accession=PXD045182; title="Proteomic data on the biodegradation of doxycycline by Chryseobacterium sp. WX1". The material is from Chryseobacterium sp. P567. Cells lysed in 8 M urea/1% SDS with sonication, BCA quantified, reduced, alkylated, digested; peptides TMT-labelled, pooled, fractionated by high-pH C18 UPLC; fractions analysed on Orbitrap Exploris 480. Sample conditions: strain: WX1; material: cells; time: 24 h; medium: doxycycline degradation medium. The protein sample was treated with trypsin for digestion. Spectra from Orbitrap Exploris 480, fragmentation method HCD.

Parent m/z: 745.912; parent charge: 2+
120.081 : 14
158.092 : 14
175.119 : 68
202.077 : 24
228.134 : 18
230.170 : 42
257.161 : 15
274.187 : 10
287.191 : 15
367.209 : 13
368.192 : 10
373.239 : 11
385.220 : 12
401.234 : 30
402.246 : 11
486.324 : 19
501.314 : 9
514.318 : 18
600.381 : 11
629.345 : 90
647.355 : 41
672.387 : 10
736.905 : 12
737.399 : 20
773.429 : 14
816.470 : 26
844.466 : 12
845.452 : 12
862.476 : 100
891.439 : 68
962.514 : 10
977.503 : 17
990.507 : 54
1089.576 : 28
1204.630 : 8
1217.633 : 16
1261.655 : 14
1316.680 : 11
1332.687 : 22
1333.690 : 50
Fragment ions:
120.08: imm(F)
158.09: y1-NH3
175.12: y1
228.13: int(NL)
230.17: intact tag
257.16: y2-NH3
274.19: y2
287.19: b1
373.24: a2
385.22: y3-NH3
401.23: b2
402.25: y3
486.32: a3
501.31: y4
514.32: b3
600.38: y5
629.35: b4
736.91: p-H2O^2
737.40: p-NH3^2
845.45: y7-NH3
862.48: y7
891.44: b6
962.51: a7
977.50: y8
990.51: b7
1089.58: b8
1204.63: y10
1217.63: b9
Best match: [+229.1629]-GNLDN[+0.9840]FVVQVR - likely
Neutral mass: 1489.809 Da